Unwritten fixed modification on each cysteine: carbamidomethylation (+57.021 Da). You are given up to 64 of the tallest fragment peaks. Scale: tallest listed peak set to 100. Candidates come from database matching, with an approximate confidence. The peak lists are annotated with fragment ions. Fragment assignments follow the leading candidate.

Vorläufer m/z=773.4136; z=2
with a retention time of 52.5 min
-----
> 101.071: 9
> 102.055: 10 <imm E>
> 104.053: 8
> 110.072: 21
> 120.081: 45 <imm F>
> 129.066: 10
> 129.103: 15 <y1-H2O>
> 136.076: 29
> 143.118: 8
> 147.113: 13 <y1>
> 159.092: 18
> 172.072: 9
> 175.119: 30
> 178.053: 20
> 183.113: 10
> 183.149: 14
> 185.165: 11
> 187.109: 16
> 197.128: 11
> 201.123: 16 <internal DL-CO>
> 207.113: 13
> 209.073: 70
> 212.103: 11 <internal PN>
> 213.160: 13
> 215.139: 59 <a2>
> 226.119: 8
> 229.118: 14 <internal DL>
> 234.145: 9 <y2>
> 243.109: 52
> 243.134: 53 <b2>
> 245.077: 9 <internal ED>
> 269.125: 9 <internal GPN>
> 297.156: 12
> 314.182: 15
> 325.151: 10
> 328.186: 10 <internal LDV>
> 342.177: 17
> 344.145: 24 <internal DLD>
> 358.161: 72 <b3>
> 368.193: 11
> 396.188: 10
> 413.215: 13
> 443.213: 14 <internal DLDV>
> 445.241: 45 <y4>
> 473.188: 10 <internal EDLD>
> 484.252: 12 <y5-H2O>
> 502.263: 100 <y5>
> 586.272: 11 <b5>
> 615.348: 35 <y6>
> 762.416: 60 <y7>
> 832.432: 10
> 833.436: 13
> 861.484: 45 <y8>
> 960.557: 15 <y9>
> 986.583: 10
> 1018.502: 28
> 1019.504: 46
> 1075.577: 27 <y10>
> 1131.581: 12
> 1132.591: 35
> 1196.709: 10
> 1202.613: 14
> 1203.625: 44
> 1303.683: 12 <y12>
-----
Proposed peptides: {"LEDLDVVFLGPNSK": 0.99}
Formula: C70H112N16O23 | Theoretical neutral mass: 1544.8086 Da | Precursor mass error: +2.6 ppm | Explained intensity: 52% | Bond coverage: 11 of 13 | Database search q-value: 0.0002 | Neutral mass: 1544.813 Da | Order not fixed by the main ion series: L1-E2, P11-N12
Looks chimeric with: AGNVALGEALYFYR, 2+, precursor 772.40. Ions: b2 129.066, y1 175.119, b3 243.109, b4 342.177, b5 413.215, y6 832.432, y8 1018.502, y9 1131.581, y10 1202.613

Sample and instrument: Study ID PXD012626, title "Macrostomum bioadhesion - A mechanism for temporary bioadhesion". The sample originates from Macrostomum lignano. Sample details: strain: DV1; material: tail tissue; extract: deglycosylated. The protease used was trypsin. For these measurements the instrument was Q Exactive and fragmentation was done by HCD.